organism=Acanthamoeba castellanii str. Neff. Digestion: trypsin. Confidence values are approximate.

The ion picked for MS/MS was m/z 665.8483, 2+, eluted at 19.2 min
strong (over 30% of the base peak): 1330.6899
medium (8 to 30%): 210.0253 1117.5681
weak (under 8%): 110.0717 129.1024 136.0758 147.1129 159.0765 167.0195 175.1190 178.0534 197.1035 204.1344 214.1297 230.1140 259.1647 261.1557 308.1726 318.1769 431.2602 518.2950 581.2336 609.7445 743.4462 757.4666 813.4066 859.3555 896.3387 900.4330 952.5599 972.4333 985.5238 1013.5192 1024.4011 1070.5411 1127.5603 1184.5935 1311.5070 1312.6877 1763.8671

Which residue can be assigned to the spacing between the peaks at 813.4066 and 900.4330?
The peaks are 87.0264 apart, matching serine (S) with residue mass 87.0320.

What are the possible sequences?
- GRPSVANMSLGGGK (prob. 99%)

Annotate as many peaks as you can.
y1-18 = 129.1024, y1 = 147.1129, b2-17 = 197.1035, y2 = 204.1344, b2 = 214.1297, y3 = 261.1557, y4 = 318.1769, y5 = 431.2602, y6 = 518.2950, b8 = 813.4066, b9 = 900.4330, a10 = 985.5238, b10 = 1013.5192, b11 = 1070.5411, y12 = 1117.5681, b12 = 1127.5603, b13 = 1184.5935, prec = 1330.6899

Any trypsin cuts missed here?
No site was missed.

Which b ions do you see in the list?
b2, b8, b9, b10, b11, b12 and b13.